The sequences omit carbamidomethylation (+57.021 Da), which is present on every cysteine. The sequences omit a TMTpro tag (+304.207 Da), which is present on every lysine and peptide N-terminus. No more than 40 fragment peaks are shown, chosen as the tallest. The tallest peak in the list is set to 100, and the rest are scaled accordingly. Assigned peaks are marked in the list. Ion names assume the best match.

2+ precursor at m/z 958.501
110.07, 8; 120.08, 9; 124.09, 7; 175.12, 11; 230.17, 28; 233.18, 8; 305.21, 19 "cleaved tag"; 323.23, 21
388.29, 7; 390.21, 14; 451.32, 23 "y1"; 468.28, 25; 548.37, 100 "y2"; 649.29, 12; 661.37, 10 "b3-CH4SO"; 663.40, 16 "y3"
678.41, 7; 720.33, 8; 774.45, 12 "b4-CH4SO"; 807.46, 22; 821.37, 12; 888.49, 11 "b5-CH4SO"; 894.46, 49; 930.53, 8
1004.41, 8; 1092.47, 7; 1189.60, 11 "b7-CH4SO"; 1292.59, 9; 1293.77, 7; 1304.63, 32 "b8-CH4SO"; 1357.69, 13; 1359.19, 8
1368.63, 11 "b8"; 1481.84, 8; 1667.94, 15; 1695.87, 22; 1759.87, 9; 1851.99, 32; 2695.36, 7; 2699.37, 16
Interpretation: M(ox)CLLNWDDPK
Confidence: fairly confident
Modifications: oxidation on M1; Molecular formula: C72[13C]14H136N16[15N]4O24S2; Calculated mass: 1914.9829 Da; Bonds covered: 3 of 9; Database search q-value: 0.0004; Order not fixed by the main ion series: M1-D7

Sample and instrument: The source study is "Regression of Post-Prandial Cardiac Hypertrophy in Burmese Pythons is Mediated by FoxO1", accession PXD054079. Organism: Python bivittatus. Sample details: material: heart ventricle tissue; mixed: pooled feeding timepoints (TMT multiplex). The protease used was trypsin. Spectra from Q Exactive HF-X. Fragment m/z values are singly charged equivalents where a charge could be assigned, and as recorded otherwise.